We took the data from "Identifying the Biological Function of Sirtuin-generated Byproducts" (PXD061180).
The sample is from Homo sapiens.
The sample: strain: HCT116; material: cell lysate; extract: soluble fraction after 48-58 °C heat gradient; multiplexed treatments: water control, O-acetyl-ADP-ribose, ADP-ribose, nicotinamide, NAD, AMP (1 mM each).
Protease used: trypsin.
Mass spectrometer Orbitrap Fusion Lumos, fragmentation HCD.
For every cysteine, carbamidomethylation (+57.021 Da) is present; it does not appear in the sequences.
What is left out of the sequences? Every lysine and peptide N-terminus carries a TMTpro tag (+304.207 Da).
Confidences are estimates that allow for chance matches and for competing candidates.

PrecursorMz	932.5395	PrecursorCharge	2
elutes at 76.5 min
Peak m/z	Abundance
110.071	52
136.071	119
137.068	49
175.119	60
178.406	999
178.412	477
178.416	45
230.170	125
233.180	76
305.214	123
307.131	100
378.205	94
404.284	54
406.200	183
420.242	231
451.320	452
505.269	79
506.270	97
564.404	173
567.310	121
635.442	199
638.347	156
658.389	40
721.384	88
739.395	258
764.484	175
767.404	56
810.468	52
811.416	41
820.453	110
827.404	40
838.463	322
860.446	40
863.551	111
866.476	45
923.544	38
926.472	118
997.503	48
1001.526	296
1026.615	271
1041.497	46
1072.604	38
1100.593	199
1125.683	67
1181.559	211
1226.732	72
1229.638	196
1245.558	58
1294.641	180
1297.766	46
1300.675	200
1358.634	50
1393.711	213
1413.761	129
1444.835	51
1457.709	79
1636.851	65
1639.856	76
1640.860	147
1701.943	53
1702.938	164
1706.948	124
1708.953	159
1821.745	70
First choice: DFATVYVEAIK
Conf.: almost certain, 99%
Chemical formula: C75[13C]14H140N14[15N]4O24 | Bond coverage: 10 of 10 | Source protein: Apolipoprotein A-I (APOA1, P15497) | Taxon: Bos taurus | Residues the ladder does not order: none
Peak identities: 451.320 y1; 564.404 y2; 635.442 y3; 764.484 y4; 863.551 y5; 1026.615 y6; 1125.683 y7; 1226.732 y8; 1297.766 y9; 1444.835 y10; 420.242 b1; 567.310 b2; 638.347 b3; 739.395 b4; 838.463 b5; 1001.526 b6; 1100.593 b7; 1229.638 b8; 1300.675 b9; 1413.761 b10; 721.384 b4-H2O; 820.453 b5-H2O; 810.468 a5; 1072.604 a7; 305.214 whole tag